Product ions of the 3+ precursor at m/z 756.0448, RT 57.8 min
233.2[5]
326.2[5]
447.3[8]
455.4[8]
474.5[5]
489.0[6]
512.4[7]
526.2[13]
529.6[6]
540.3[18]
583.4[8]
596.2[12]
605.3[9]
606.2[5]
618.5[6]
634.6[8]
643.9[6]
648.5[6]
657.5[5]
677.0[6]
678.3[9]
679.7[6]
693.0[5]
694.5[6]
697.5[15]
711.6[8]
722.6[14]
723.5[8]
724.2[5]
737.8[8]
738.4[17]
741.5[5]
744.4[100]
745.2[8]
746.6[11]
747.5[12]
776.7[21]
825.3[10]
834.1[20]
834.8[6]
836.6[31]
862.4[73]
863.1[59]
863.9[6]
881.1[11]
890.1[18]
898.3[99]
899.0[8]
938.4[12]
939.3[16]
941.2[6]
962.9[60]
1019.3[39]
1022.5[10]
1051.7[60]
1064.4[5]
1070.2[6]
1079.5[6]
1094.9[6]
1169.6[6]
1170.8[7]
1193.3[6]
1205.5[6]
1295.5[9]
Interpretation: QTIEAGDELTEGSVNPHDLLK (very high)
Calculated monoisotopic mass: 2265.1125 Da | Precursor mass error: +0.0 ppm | Cleavages seen: 12 of 20 | From protein: DNA-directed RNA polymerase subunit beta' (rpoC, A0A1M5ZRN0) | Residues: 1025-1045 | Protein's organism: Butyrivibrio fibrisolvens | Order taken from the database: Q1-T2, E8-T10, S13-V14, P16-H17, D18-K21
Interpreted peaks:
898.3,y17++
862.4,y16++
1051.7,b20-H2O++
962.9,y18++
1019.3,y19++
836.6,y7
776.7,y14++
834.1,y15++
890.1,b17++
540.3,y10++
697.5,b7-H2O
722.6,y6
938.4,b18-H2O++
881.1,b17-H2O++
1022.5,y9
825.3,y15-H2O++
605.3,y11++
583.4,b6-NH3
455.4,b4-NH3
723.5,y6 M+1
1079.5,y10
1169.6,b11-H2O
657.5,b13-H2O++
326.2,b3-NH3

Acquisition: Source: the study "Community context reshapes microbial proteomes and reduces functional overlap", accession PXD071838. Proteolytic enzyme: trypsin. Fragmentation by CID. MS2 resolution: low (0.5 m/z tolerance).